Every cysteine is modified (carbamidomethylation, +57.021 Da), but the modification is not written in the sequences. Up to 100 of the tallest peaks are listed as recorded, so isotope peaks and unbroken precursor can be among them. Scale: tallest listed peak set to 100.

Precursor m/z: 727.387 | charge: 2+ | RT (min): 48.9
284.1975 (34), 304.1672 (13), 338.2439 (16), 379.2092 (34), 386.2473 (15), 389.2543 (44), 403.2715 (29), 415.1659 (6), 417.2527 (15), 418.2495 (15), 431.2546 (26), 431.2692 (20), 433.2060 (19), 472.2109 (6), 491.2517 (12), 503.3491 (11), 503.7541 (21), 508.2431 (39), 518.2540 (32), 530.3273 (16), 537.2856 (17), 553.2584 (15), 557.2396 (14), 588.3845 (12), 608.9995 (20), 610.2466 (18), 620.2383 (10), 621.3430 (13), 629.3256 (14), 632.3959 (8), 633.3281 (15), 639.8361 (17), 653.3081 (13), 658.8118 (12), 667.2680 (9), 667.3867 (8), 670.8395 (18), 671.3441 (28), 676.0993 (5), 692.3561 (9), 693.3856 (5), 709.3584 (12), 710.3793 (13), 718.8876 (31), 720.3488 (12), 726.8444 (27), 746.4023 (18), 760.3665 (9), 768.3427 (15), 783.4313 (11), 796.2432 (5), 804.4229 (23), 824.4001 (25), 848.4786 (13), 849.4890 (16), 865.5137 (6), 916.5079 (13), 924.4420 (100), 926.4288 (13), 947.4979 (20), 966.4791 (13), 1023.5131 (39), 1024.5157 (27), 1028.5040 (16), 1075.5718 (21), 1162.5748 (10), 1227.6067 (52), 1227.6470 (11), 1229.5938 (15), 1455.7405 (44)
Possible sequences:
1) LIGFVTDSIEGFR (prob. 99%)
Molecular formula: C67H104N16O20
Monoisotopic mass: 1452.7613 Da
Intensity explained: 42%
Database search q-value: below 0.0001
Fragment annotation: 379.2092 y_3, 508.2431 y_4, 621.3430 y_5, 924.4420 y_8, 1023.5131 y_9, 1227.6067 y_11, 670.8395 y_12²⁺, 284.1975 b_3, 431.2692 b_4, 530.3273 b_5, 746.4023 b_7, 1075.5718 b_10, 503.7541 y_9-NH3²⁺, 403.2715 a_4, 718.8876 p-NH3²⁺, 304.1672 internal GFV, 417.2527 internal IGFV, 671.3441 y_12²⁺+i, 1024.5157 y_9+i

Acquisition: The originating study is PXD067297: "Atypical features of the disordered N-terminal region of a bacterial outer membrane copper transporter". Biological source: Caulobacter vibrioides NA1000. The proteins were cleaved with trypsin. The spectra were recorded on timsTOF Pro.